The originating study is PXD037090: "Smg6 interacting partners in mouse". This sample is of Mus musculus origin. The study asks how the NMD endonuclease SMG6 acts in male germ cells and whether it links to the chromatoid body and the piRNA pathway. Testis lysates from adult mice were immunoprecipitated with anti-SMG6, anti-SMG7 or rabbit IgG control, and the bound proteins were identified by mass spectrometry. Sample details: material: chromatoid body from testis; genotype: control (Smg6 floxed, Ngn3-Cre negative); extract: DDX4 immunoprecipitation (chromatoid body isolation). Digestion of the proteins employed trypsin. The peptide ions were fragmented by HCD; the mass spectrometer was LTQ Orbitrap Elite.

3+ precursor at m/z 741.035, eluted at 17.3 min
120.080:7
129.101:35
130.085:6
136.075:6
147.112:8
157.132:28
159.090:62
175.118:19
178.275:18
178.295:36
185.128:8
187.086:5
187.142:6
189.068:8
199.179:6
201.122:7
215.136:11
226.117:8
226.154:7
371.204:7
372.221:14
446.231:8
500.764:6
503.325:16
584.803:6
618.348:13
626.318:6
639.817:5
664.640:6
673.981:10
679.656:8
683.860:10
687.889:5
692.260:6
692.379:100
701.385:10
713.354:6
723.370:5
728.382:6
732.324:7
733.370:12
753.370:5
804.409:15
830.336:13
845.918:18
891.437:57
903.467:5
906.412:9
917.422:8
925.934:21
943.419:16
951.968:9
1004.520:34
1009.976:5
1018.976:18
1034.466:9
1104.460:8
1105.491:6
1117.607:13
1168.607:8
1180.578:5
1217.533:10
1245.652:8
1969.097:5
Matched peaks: immonium W (159.090), y8 (891.437), y9 (1004.520), a2 (157.132), y16(2+) (925.934), y1 (175.118), y17(2+) (1018.976), y15(2+) (845.918), y4 (503.325), y7 (804.409), y5 (618.348), y10 (1117.607), y6 (733.370), b10 (1217.533), y16-17(2+) (917.422), y8(2+) (446.231), y17(3+) (679.656), b9 (1104.460), y11 (1245.652), b2 (185.128), b3 (371.204), int LS (201.122), y17-18(2+) (1009.976)
Putative IDs: {"ALWC(cam)SDDKQILSADDKTVR": "near certain"}
Matched intensity: 47%
Backbone bonds with an ion: 12 of 18
Taxon: Mus musculus
Order not shown by the fragments: A1-L2, S5-K8, K16-V18